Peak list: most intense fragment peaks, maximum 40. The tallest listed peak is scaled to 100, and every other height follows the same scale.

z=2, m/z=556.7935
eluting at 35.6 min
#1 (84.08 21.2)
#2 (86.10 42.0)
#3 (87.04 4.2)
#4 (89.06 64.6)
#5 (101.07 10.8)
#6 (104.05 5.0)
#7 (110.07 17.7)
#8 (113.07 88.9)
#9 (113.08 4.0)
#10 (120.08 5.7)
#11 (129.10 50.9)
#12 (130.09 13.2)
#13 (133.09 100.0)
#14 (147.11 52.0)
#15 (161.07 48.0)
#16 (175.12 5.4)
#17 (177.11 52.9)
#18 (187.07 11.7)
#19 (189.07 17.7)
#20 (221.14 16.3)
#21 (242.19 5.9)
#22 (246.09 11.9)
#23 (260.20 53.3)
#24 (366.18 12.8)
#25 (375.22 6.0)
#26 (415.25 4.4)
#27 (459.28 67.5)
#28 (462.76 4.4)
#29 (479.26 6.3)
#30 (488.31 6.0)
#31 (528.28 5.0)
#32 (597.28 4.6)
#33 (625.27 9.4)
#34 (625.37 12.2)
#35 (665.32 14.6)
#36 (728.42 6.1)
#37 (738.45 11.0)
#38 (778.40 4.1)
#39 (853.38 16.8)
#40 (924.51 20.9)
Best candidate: GMGELHLDIK [high]
PTMs: none
Elemental formula: C48H81N13O15S
Monoisotopic mass: 1111.5696 Da
Bond coverage: 9 of 9
Protein match: Elongation factor G (fusA, B8H414)
Species: Caulobacter vibrioides
Precursor neutral mass: 1111.572 Da
Marked peaks: 260.20: y2 | 147.11: y1 | 129.10: y1-18 | 161.07: a2 | 86.10: imm L/I | 84.08: imm K-17 | 924.51: y8 | 110.07: imm H | 189.07: b2 | 853.38: b8 | 130.09: y1-17 | 366.18: internal HLD | 625.37: y5 | 246.09: b3 | 738.45: y6 | 625.27: b6 | 479.26: internal LHLD | 488.31: y4 | 375.22: y3 | 242.19: y2-18 | 528.28: y9^2+ | 104.05: imm M | 597.28: a6 | 462.76: y8^2+

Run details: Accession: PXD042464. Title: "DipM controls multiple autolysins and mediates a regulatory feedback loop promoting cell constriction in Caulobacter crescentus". In terms of species, the sample is from Caulobacter vibrioides. The proteins had been digested by trypsin. Mass spectrometer: Q Exactive Plus. Fragmentation method: HCD.